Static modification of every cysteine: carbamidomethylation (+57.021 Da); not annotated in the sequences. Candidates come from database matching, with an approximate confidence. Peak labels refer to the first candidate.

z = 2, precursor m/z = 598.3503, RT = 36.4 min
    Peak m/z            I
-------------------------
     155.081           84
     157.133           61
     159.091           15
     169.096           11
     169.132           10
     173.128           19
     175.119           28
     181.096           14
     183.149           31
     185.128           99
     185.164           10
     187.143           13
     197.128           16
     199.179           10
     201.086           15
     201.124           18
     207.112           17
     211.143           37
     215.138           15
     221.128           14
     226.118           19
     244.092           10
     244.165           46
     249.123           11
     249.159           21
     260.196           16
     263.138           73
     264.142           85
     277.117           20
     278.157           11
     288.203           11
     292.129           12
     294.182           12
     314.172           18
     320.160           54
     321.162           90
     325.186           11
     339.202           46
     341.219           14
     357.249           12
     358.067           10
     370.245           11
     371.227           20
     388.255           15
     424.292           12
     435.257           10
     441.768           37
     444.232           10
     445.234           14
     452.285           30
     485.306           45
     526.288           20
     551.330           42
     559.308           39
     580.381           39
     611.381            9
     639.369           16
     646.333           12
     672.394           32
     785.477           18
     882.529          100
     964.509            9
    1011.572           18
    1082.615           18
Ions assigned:
y2 +PK: 244.165
y3 +L: 357.249
y5 +SD: 559.308
y6 +L: 672.394
y7 +L: 785.477
y8 +P: 882.529
y8^2+: 441.768
y9 +E: 1011.572
y10 +A: 1082.615
b2 +IA: 185.128
b3 +E: 314.172
a2: 157.133
int. PLLSD: 526.288
int. PLLSDL: 639.369
Candidate sequences:
- IAEPLLSDLPK: 0.99
Formula: C55H94N12O17
Calculated monoisotopic mass: 1194.6860 Da
Mass error: +0.0 ppm
Bonds covered: 8 of 10
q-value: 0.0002
Order not fixed by the main ion series: S7-D8, P10-K11

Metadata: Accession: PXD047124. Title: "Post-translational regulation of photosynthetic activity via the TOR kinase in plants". Source species: Nicotiana benthamiana. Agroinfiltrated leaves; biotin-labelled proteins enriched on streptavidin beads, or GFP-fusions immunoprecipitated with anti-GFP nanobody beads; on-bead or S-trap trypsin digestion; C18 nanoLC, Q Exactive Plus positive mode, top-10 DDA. Sample details: material: leaf; treatment: biotin labelling; time: 30 min; extract: streptavidin enrichment of biotinylated proteins. The peptides come from proteins digested with trypsin. Fragmentation used: HCD.